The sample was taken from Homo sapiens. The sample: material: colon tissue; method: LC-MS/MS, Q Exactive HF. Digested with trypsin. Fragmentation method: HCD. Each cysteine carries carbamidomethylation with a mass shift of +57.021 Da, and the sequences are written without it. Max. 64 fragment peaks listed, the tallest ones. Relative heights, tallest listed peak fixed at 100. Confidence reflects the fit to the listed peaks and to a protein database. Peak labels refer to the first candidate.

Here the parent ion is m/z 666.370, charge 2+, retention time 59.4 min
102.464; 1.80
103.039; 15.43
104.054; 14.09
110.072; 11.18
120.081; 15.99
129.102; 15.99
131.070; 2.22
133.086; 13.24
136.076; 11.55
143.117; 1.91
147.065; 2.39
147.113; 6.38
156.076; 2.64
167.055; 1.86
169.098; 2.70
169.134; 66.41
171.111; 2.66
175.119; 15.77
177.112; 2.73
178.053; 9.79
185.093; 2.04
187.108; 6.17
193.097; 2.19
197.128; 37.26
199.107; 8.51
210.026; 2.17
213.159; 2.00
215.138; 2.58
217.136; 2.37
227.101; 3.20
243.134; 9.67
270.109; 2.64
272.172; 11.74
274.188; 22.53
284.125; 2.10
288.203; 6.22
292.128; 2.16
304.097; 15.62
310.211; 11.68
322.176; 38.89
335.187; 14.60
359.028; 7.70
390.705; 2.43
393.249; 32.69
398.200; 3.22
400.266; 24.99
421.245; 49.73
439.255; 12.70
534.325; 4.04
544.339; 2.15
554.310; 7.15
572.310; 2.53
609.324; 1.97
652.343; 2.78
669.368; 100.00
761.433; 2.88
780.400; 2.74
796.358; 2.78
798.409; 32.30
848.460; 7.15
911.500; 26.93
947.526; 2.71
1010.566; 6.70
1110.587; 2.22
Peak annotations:
175.119 y1
197.128 a2
199.107 int. EP-CO
213.159 int. VL
215.138 int. LE-CO
227.101 int. EP
243.134 int. LE
270.109 int. PGD
272.172 y2
284.125 int. EPG
310.211 int. LPV
322.176 b3
335.187 y6^2+
390.705 y7-H2O^2+
393.249 a4
398.200 int. PGDK
400.266 y3
421.245 b4
439.255 int. PVLE
534.325 b5
554.310 y10^2+
572.310 y5
652.343 y6-NH3
669.368 y6
780.400 y7-H2O
798.409 y7
911.500 y8
1010.566 y9
Candidate sequences:
#1 (pyro)-QLPVLEPGDKPR, 0.99
Formula: C60H98N16O18
Intensity explained: 62%
Cleavages seen: 9 of 11
Taxon: Homo sapiens
Observed mass: 1330.725 Da
Residues whose order the peaks leave open: Q1-L2, G8-D9